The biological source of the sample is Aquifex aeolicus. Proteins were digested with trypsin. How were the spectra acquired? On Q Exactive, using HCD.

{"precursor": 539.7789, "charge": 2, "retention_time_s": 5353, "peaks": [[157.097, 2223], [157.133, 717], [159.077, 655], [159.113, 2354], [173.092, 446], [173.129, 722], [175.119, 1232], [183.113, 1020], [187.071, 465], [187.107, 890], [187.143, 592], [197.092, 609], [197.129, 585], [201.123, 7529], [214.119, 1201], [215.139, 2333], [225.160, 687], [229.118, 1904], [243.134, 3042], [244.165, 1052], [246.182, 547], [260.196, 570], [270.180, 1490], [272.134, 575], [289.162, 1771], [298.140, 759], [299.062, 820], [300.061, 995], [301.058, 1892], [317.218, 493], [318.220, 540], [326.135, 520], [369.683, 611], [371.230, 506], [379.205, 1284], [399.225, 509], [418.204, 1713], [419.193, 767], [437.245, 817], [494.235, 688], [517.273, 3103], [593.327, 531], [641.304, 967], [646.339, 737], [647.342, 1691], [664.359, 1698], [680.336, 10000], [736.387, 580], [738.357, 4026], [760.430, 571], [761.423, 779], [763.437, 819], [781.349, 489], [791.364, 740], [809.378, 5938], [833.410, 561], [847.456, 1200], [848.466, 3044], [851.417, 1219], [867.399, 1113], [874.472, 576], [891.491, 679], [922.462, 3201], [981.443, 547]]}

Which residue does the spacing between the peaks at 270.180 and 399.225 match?
The gap comes to 129.045. The residue that fits is glutamate (E), residue mass 129.043.

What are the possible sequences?
1. GVLEYVENR (secure)

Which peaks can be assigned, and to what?
ion	m/z
y1	175.119
y2	289.162
y3	418.204
y4	517.273
y5	680.336
y6	809.378
y7	922.462
b2	157.097
b3	270.180
b4	399.225
y2-NH3	272.134
y6-H2O	791.364
a4	371.230
Probably co-isolated: VNEPFDFGR [z=2] - b2 214.119, y3 379.205, y4 494.235, y5 641.304, y6 738.357, y7 867.399, y8 981.443